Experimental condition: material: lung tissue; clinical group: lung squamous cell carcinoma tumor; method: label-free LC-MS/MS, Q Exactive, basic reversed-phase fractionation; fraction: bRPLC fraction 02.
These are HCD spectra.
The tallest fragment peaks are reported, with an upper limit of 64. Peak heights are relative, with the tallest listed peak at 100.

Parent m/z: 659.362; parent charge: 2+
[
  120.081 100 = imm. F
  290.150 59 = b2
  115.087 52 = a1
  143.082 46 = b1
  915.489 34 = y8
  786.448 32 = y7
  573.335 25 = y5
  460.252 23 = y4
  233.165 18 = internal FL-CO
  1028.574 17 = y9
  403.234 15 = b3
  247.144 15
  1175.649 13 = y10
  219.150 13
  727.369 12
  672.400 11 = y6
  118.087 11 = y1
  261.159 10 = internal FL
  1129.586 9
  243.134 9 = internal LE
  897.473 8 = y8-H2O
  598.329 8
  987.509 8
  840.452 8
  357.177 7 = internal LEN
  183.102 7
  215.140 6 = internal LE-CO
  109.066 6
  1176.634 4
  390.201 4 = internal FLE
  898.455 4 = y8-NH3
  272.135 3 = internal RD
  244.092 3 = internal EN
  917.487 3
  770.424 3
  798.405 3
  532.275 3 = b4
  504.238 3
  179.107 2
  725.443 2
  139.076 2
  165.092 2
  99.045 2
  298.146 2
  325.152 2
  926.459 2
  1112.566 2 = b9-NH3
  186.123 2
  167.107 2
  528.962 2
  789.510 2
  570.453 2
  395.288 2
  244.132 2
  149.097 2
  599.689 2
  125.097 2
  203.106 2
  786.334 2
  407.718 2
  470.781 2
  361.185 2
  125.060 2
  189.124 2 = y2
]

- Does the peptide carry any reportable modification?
  Yes. Present: carbamylation on the N-terminus.

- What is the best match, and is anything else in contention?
  [Carbamyl]-VFLENVIRDAV
ID confidence: 0.99

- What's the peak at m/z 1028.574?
  m/z 1028.574: y9, the last 9 residues (LENVIRDAV), charge 1+.

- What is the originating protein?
  Histone H4 (H4C1, P62805), residues 61 to 71.

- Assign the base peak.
  The peak at m/z 120.081 belongs to imm. F, i.e. the immonium ion of phenylalanine.

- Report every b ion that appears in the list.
  b1, b2, b3 and b4.